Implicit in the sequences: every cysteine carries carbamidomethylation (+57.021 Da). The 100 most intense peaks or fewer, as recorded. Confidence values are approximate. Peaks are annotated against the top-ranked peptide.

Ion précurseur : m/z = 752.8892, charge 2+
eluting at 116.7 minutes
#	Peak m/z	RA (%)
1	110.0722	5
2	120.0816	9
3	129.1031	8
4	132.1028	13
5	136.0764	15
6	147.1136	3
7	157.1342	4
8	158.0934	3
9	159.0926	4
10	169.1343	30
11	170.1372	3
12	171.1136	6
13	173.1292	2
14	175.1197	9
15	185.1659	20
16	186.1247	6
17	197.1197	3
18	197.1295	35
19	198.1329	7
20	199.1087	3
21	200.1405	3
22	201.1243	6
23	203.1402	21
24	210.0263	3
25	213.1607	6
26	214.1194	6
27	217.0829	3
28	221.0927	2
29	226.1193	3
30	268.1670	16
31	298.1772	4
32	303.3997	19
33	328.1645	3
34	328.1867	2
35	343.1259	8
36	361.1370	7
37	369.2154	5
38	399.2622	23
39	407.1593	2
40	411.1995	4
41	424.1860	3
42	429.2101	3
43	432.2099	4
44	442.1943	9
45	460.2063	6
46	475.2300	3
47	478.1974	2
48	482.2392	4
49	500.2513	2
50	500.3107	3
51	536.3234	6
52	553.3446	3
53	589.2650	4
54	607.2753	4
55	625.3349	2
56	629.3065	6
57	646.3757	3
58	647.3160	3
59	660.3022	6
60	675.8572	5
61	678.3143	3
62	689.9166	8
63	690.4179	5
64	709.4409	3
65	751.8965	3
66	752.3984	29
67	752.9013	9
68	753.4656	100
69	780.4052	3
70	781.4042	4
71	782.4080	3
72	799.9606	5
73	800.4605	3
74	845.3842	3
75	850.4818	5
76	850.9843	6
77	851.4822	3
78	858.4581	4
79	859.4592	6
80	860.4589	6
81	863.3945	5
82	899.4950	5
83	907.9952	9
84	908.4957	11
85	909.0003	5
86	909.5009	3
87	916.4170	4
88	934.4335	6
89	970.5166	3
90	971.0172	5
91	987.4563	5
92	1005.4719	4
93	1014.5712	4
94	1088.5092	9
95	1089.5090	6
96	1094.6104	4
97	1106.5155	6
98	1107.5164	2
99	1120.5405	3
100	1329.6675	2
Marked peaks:
ion	m/z
y1 +L	132.1028
y2 +A	203.1402
y4 +PV	399.2622
y5 +T	500.3107
b4	361.1370
b5 +V	460.2063
b6 +F	607.2753
b7 +A	678.3143
b10 +GGA	863.3945
b11 +A	934.4335
b12 +A	1005.4719
b13 +T	1106.5155
b4-H2O	343.1259
b5-H2O	442.1943
b6-H2O	589.2650
b7-H2O	660.3022
b10-H2O	845.3842
b11-H2O	916.4170
b12-H2O	987.4563
b13-H2O	1088.5092
a5	432.2099
int. AAA	214.1194
int. PVA	268.1670
int. TPV	298.1772
int. ATPV	369.2154
Imm-F	120.0816
b13-H2O 13C	1089.5090
b13 13C	1107.5164
Interpretation: SGDTVFAGGAAATPVAL
Conf.: firm
Mods: none | Monoisotopic mass: 1503.7569 Da | Share of listed intensity explained: 28% | Bonds covered: 10 of 16 | Protein: GM14349p (anon-WO0153538.36, Q9VAC1) | Taxon: Drosophila melanogaster | Observed mass: 1503.764 Da | Order not shown by the fragments: S1-T4, G8-A10, P14-V15

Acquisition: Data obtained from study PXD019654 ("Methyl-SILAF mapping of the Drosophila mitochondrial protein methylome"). The biological source of the sample is Drosophila melanogaster. Cleavage enzyme: trypsin. Acquired with HCD fragmentation.